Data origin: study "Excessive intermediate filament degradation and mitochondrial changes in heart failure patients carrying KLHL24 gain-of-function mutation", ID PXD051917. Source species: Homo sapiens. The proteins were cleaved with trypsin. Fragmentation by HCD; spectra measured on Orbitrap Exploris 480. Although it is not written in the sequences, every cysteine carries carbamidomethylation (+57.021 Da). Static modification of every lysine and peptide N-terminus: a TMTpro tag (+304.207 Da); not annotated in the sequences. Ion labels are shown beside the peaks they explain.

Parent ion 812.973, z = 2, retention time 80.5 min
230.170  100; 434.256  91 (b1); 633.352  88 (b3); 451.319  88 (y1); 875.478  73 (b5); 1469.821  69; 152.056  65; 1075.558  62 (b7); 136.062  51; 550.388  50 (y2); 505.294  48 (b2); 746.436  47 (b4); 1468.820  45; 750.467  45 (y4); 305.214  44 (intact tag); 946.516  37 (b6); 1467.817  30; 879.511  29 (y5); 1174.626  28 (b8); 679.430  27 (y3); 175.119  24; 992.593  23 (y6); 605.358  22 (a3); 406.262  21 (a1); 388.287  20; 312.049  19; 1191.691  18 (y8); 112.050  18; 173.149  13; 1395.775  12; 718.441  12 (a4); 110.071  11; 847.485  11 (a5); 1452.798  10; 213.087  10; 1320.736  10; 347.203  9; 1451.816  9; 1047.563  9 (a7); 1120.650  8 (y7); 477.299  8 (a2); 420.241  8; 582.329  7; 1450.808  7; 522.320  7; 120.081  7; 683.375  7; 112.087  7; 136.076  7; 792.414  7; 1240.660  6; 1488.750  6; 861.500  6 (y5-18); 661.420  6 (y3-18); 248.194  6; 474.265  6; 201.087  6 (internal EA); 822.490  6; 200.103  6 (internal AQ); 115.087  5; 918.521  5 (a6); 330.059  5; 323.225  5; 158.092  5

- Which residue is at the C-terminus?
  K, that is, lysine.

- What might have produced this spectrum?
  EAQLEAEVK - confident, 99%

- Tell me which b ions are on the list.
  b1, b2, b3, b4, b5, b6, b7 and b8.